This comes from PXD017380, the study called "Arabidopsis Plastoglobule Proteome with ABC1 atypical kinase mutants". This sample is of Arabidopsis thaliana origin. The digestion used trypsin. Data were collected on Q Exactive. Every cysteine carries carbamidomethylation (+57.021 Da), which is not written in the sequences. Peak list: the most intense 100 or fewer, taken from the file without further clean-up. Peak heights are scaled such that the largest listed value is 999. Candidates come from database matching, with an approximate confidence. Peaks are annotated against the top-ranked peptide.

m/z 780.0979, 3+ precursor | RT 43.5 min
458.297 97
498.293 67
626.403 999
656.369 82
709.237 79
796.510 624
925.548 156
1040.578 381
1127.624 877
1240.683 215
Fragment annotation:
626.403  y(6)
656.369  b(7)
796.510  y(8)
925.548  y(9)
1040.578  y(10)
1127.624  y(11)
1240.683  y(12)
Likeliest peptide: VDIASAVGASGVALSDEGLPAIVAR (90%)
Theoretical neutral mass: 2337.2540 Da; Intensity explained: 93%; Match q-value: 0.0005